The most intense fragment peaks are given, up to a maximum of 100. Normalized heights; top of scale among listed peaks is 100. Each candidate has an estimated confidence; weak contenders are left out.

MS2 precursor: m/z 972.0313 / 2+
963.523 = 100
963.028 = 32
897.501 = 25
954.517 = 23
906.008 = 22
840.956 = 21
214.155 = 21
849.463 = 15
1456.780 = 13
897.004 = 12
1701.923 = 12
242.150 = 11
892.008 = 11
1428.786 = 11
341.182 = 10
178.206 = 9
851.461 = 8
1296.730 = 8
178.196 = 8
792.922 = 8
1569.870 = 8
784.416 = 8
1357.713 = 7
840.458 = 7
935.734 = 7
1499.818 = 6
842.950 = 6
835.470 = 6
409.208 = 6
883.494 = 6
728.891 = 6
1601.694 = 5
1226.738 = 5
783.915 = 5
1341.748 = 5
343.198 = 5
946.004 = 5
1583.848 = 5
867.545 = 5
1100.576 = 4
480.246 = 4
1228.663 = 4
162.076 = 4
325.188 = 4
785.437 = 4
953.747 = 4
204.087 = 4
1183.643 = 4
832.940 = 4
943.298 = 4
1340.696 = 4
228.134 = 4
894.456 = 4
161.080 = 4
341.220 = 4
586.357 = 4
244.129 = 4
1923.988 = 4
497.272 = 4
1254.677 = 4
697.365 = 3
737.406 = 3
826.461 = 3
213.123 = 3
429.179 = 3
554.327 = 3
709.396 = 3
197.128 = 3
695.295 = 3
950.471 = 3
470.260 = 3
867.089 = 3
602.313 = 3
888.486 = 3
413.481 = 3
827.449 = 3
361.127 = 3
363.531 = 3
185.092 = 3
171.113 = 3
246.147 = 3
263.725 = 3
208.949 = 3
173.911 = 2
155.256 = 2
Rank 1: QITTASDNLRKEVQLIN
Estimated probability: 0.99
Mods: none | Error: -0.2 ppm | Cleavages seen: 13 of 16 | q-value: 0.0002 | Protein: Uncharacterized protein (LOC112291799, A0A2K1JIX3) | Species: Physcomitrium patens | Order taken from the database: Q1-I2, N8-R10
Peak assignments:
mz,ion
963.52,precursor-NH3(2+)
963.03,precursor-H2O(2+)
897.50,b16-NH3(2+)
906.01,b16(2+)
840.96,b15-NH3(2+)
214.16,a2
849.46,b15(2+)
1456.78,b13
897.00,b16-H2O(2+)
1701.92,y15
242.15,b2
1428.79,y12
851.46,y15(2+)
792.92,b14(2+)
784.42,b14-NH3(2+)
1357.71,b12
840.46,b15-H2O(2+)
1499.82,y13
842.95,y15-NH3(2+)
728.89,b13(2+)
1226.74,y10
783.92,b14-H2O(2+)
1341.75,y11
343.20,b3
1583.85,y14-NH3
1100.58,b10
1228.66,b11
325.19,b3-H2O
1340.70,b12-NH3
228.13,y2-H2O
341.22,y3-H2O
586.36,y5
497.27,b5-H2O
826.46,y7-NH3
470.26,y4-NH3
602.31,b6
246.15,y2

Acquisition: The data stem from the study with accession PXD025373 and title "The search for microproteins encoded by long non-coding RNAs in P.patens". Organism(s): Physcomitrium patens. Sample conditions: material: gametophore; extract: endogenous peptides. Measurement was carried out with no protease digestion. Spectra were acquired by HCD fragmentation; the instrument was Q Exactive HF.